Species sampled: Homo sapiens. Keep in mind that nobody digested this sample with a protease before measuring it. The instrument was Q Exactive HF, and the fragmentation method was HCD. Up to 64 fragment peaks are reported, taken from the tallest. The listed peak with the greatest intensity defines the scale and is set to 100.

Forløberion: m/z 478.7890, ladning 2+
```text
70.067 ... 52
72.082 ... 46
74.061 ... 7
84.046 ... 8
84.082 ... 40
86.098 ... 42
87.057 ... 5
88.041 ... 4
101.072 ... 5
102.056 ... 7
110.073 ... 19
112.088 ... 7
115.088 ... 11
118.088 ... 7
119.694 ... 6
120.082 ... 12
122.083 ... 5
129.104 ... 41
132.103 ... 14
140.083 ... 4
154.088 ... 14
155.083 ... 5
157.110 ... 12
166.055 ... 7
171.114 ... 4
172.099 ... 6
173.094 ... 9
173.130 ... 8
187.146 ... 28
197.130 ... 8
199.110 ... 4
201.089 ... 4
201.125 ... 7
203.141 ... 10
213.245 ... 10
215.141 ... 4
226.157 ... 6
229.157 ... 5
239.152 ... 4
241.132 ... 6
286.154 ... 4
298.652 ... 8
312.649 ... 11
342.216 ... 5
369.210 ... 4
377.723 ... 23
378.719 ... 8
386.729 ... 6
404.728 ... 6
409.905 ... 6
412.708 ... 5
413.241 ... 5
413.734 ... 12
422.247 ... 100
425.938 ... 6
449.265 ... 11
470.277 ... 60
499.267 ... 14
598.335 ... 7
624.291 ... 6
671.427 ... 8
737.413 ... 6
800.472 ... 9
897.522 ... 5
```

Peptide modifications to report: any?
No modification to report.

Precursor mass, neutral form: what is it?
It is 955.563 Da, since (m/z − 1.00728) × 2 gives that value.

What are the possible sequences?
1. REAAAVRAL (confidence 99%)

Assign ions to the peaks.
y1 (132.103), y2 (203.141), y7 (671.427), y8 (800.472), b2 (286.154), b5 (499.267), b6 (598.335), b7 2+ (377.723), b8 2+ (413.241), y3-NH3 (342.216), b5-H2O 2+ (241.132), b7-NH3 (737.413), b7-NH3 2+ (369.210), b8-NH3 2+ (404.728), p-NH3 2+ (470.277), Imm-V (72.082), Imm-E-H2O (84.046), Imm-L/I (86.098), Imm-E (102.056), Imm-R-NH3 (112.088)

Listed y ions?
y1, y2, y7 and y8.

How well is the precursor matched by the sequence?
The theoretical m/z is 478.7854, which gives an error of +7.5 ppm.

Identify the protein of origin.
Alpha-N-acetylglucosaminidase (NAGLU, P54802), residues 27 to 35.

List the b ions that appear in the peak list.
b2, b5, b6, b7 and b8.